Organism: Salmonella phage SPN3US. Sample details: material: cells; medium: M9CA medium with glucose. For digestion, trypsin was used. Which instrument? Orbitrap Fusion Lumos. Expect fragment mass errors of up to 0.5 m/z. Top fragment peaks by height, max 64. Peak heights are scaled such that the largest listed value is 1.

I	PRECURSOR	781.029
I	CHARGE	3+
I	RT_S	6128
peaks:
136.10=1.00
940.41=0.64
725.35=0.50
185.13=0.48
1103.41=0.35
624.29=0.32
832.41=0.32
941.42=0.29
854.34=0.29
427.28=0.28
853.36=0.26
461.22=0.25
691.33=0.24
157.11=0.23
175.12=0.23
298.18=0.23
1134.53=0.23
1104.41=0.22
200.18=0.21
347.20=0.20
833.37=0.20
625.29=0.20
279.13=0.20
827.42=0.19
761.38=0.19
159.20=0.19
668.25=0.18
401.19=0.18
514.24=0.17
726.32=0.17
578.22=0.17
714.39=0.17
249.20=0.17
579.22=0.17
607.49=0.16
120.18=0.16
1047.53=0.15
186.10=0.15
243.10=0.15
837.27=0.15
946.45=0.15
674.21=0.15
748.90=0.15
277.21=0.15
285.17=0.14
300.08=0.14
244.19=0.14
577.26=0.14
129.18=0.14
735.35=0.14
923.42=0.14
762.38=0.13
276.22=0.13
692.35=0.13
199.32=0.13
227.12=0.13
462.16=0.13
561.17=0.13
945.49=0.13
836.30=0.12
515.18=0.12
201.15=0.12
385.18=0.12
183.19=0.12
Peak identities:
175.12 y1
276.22 y2
347.20 y3
461.22 y4
624.29 y5
725.35 y6
853.36 y7
427.28 y7 2+
940.41 y8
1103.41 y9
279.13 b2
578.22 b5
691.33 b6
854.34 b7
157.11 y1-H2O
923.42 y8-NH3
561.17 b5-NH3
674.21 b6-NH3
836.30 b7-H2O or y7-NH3
136.10 Y immonium
692.35 b6 iso1
726.32 y6 iso1
941.42 y8 iso1
1104.41 y9 iso1
Peptide call: YDANNIYLAAQ[Deamidated]YSQTYNATR - likely; else YDANN[Deamidated]IYLAAQYSQTYNATR - unlikely; else YDAN[Deamidated]NIYLAAQYSQTYNATR - unlikely
The doubt is over which residue is modified.
Observed mass: 2340.065 Da